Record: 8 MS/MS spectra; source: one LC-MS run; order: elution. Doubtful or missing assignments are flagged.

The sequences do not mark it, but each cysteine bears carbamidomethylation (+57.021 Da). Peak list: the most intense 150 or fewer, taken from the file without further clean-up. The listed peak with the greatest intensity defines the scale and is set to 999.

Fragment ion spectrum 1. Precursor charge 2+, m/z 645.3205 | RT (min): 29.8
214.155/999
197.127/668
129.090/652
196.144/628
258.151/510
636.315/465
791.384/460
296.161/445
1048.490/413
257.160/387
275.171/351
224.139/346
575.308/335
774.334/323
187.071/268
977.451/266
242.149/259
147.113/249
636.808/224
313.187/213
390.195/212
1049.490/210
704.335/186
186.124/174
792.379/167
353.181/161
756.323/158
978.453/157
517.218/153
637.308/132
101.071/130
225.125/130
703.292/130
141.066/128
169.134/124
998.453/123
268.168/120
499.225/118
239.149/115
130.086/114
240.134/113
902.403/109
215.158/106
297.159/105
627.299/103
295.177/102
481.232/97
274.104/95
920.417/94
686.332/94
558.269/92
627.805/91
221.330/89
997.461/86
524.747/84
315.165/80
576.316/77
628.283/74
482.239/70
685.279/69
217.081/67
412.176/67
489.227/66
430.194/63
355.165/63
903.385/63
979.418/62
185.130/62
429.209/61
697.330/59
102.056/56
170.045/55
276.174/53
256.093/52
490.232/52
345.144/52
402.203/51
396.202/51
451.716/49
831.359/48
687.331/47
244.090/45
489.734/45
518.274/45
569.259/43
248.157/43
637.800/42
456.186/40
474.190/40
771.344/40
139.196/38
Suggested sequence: QLAGESEGKDQK
Assignment confidence: firm
Modifications: none; Chemical formula: C52H88N16O22; Intensity explained: 62%; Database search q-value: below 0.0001; Order taken from the database: Q1-L2, S6-E7, G8-K9
What each peak is: 214.155 a2, 636.315 parent-18(2+), 791.384 y7, 296.161 b3-17, 1048.490 y10, 257.160 y2-18, 275.171 y2, 224.139 b2-18, 575.308 y5, 187.071 GE internal, 977.451 y9, 242.149 b2, 147.113 y1, 636.808 parent-17(2+), 313.187 b3, 390.195 y3, 1049.490 y10 iso1, 186.124 GK internal, 353.181 b4-17, 978.453 y9 iso1, 637.308 parent-17(2+) iso1, 101.071 a1, 225.125 b2-17, 998.453 b10-17, 499.225 b10-18(2+), 130.086 y1-17, 902.403 y8-18, 215.158 a2 iso1, 295.177 b3-18, 481.232 b5-18, 274.104 GES internal, 920.417 y8, 686.332 y6-18, 997.461 b10-18, 524.747 y10(2+), 315.165 EGK internal, 576.316 y5 iso1, 217.081 ES internal, 489.227 y9(2+), 430.194 EGKD internal, 903.385 y8-17, 185.130 LA internal, 429.209 GKDQ internal, 102.056 imm(E), 276.174 y2 iso1, 256.093 GES-18 internal, 396.202 y7(2+), 451.716 y8-18(2+), 687.331 y6-18 iso1, 244.090 DQ internal, 569.259 b6-17

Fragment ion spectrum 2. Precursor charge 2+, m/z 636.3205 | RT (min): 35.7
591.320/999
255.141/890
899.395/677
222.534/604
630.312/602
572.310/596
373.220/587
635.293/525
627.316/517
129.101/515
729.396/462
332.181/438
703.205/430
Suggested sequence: ERQEVAGETPR
Assignment confidence: good
Modifications: none; Chemical formula: C51H86N18O20; Intensity explained: 39%; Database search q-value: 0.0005; Order taken from the database: E1-E4, A6-E8, T9-R11
What each peak is: 255.141 y2-17, 630.312 y6, 373.220 y3, 627.316 parent-18(2+), 729.396 y7

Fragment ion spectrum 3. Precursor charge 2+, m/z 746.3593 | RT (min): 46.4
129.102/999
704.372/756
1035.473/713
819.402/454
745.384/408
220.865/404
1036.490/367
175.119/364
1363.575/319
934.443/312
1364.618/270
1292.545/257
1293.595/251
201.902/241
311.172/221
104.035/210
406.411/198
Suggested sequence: KAEQTDDAVEVMR
Assignment confidence: good
Modifications: none; Chemical formula: C60H102N18O24S; Intensity explained: 42%; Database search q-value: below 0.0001; Order taken from the database: K1-Q4, A8-M12
What each peak is: 704.372 y6, 1035.473 y9, 819.402 y7, 175.119 y1, 934.443 y8, 311.172 b3-18

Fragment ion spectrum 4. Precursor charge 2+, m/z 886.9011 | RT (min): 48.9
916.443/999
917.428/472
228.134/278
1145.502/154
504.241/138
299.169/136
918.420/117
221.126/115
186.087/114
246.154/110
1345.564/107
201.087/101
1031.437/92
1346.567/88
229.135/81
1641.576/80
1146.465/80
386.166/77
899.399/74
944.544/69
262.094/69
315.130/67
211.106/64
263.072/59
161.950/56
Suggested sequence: INAEAENDPSLDEEAR
Assignment confidence: good
Modifications: none; Chemical formula: C71H113N21O32; Intensity explained: 68%; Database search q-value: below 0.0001; Order taken from the database: I1-N2, A5-E6, N7-D8, P9-D12, A15-R16
What each peak is: 916.443 y8, 228.134 b2, 1145.502 y10, 504.241 y4, 299.169 b3, 186.087 NA internal, 246.154 y2, 1345.564 y12, 201.087 AE internal, 1346.567 y12 iso1, 229.135 b2 iso1, 386.166 NAEA internal, 899.399 y8-17, 315.130 NAE internal, 211.106 b2-17

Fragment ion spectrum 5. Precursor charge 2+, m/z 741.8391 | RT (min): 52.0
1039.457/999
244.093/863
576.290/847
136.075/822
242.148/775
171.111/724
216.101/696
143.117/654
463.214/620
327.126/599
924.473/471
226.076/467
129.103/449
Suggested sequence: NETVDGYQLGSDGK
Assignment confidence: good
Modifications: none; Chemical formula: C61H95N17O26; Intensity explained: 90%; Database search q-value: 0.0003; Order taken from the database: N1-E2, T3-V4, D5-Q8, G10-K14
What each peak is: 1039.457 y10, 244.093 b2, 576.290 y6, 136.075 imm(Y), 242.148 QL internal, 171.111 LG internal, 216.101 a2, 143.117 LG-28 internal, 463.214 y5, 327.126 b3-18, 129.103 y1-18

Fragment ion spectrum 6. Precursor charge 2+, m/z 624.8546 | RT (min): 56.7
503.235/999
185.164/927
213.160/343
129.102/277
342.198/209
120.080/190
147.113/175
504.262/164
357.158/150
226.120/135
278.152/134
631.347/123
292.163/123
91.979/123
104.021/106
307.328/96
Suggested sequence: LVELYKPQMK
Assignment confidence: good
Modifications: none; Chemical formula: C58H97N13O15S; Intensity explained: 55%; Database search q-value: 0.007; Order taken from the database: L1-V2, L4-Q8
What each peak is: 185.164 a2, 213.160 b2, 129.102 y1-18, 342.198 b3, 147.113 y1, 357.158 PQM internal, 226.120 PQ internal, 278.152 y2

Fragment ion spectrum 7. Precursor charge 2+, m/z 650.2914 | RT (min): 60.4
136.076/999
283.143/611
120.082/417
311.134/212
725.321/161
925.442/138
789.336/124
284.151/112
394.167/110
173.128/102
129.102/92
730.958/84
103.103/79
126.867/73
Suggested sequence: YFTVNYM[+15.9949]MSK
Assignment confidence: speculative
Not ruled out: YFTVNYMM[+15.9949]SK, speculative
Same sequence; the site is what is uncertain.
What each peak is, assuming the first: 136.076 imm(Y), 283.143 a2, 120.082 imm(F), 311.134 b2, 925.442 y8-64, 789.336 y6, 129.102 y1-18

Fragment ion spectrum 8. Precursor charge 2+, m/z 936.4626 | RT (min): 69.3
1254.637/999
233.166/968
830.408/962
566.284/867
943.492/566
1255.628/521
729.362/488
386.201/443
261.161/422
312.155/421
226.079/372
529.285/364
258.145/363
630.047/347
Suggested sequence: LFDQNPDVLTYYQQK
Assignment confidence: good
Modifications: none; Chemical formula: C86H126N20O27; Intensity explained: 70%; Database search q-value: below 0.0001; Order taken from the database: L1-F2, D3-N5, P6-V8, Y11-K15
What each peak is: 1254.637 y10, 233.166 a2, 830.408 y6, 943.492 y7, 729.362 y5, 386.201 y3-17, 261.161 b2, 312.155 PDV internal, 258.145 y2-17

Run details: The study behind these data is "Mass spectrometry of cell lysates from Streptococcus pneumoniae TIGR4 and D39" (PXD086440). Species listed for the study: Streptococcus pneumoniae TIGR4 and Streptococcus pneumoniae D39. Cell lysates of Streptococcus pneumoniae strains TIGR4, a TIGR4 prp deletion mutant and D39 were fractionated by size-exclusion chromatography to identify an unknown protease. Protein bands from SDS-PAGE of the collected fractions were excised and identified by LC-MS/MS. Digestion was done with trypsin. What were the spectra measured on? Q Exactive HF.